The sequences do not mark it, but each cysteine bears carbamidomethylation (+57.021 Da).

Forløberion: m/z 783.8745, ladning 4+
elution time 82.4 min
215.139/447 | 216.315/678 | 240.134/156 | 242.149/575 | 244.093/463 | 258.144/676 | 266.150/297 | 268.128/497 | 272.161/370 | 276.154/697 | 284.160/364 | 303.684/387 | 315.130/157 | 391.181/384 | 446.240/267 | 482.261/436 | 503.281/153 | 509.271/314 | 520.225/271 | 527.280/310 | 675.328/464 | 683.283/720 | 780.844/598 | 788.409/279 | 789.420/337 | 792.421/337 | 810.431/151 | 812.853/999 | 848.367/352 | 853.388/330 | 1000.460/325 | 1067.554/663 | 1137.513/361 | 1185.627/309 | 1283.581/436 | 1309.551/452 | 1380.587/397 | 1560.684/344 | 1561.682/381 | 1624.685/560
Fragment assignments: 276.154 -> y2 +EK; 391.181 -> y3 +D; 520.225 -> y4 +E; 683.283 -> y5 +Y; 853.388 -> y7 +AV; 1000.460 -> y8 +F; 1137.513 -> y9 +H; 1309.551 -> y11 +GD; 1380.587 -> y12 +A; 1624.685 -> y14 +PM(+15.99); 812.853 -> y14(2+); 848.367 -> y15(2+) +A; 242.149 -> b3 +VAA; 527.280 -> b6 +PST; 810.431 -> b9 +PVS; 258.144 -> y2-18; 1560.684 -> y14-64; 780.844 -> y14-64(2+); 509.271 -> b6-18; 792.421 -> b9-18; 215.139 -> int. IT; 240.134 -> int. AAP; 244.093 -> int. NE; 266.150 -> int. PVS-18; 272.161 -> int. ITG; 284.160 -> int. PVS; 315.130 -> int. NEA; 482.261 -> int. PSTPV; 1561.682 -> y14-64 13C
What it could be:
- VAAPSTPVSITGLNEAPM(+15.99)AGDHFAVYEDEK - 0.90
Molecular formula: C137H210N34O48S
Calculated monoisotopic mass: 3131.4757 Da
Error: -2.2 ppm
Share of listed intensity explained: 73%
Bond coverage: 14 of 29
Protein match: Translation initiation factor IF-2 (infB, Q8DVP9)
Order not shown by the fragments: V1-A3, P4-T6, P7-S9, I10-E15, P17-M18, G20-D21, A24-V25, E29-K30

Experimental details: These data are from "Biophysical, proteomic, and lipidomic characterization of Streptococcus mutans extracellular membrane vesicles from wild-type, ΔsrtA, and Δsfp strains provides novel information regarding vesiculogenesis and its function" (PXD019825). The sample was obtained from Streptococcus mutans serotype C. enzyme=trypsin. For these measurements the instrument was Q Exactive HF.